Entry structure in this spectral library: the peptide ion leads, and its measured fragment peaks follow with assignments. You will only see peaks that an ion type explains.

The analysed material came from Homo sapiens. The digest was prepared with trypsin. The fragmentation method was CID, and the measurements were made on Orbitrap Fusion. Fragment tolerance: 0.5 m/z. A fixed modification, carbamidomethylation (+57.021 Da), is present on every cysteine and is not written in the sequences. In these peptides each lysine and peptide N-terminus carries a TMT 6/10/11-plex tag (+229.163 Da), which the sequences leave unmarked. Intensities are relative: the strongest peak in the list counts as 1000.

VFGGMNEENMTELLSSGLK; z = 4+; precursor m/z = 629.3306
376.3   703 y1
377.3   131 y1 13C
483.0   338 b7²⁺
489.4   383 y2
490.3   88 y2 13C
546.5   361 y3
588.9   76 y9²⁺
670.3   1000 b10²⁺
702.4   95 y5-H2O or y11-H2O²⁺
720.5   102 y5
721.4   229 b5
722.6   72 b5 13C
776.4   312 y12²⁺
833.7   53 y6
897.9   114 b14²⁺ or y14²⁺
941.7   144 b15²⁺
964.4   41 b7
Posterior probability: 0.99